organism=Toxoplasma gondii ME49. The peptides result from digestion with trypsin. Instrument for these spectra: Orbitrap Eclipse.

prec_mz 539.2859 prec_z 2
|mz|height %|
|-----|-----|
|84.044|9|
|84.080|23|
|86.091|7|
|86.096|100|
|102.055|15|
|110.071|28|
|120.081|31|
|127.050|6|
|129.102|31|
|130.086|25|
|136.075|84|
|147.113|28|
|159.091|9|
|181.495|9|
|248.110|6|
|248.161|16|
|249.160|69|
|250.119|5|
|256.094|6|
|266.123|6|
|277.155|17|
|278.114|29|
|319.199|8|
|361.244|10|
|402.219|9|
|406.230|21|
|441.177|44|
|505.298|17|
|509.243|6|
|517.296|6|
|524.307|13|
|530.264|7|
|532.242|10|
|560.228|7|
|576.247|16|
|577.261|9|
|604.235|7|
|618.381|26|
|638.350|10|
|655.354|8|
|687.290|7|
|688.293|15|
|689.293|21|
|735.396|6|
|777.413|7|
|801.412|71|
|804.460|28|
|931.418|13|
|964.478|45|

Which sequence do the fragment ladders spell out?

Converting the precursor at m/z 539.2859 (2+) to neutral mass gives 1076.557 Da.

The y series goes from the C-terminus, and its starting value is water plus a proton (19.018):
y1 147.113: +128.095 = K
y2 248.161: +101.048 = T
y3 361.244: +113.083 = L/I
y4 524.307: +163.063 = Y
y5 638.350: +114.043 = N
y6 801.412: +163.062 = Y
y7 964.478: +163.066 = Y
Mass difference, last y ion to MH+: 113.09 = L/I

The assignment is IYYNYITK, and calculation gives its mass as 1076.554 Da. The steps do not tell L from I, so the letters chosen there are not shown by the ladders.

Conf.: secure
Fragment annotation:
mz,ion
84.080,Imm-K-NH3
86.096,Imm-L/I
129.102,y1-H2O
130.086,y1-NH3
136.075,Imm-Y
147.113,y1
248.161,y2
249.160,a2
250.119,int YN-CO
277.155,b2
278.114,int YN
361.244,y3
441.177,int YYN
524.307,y4
638.350,y5
801.412,y6
964.478,y7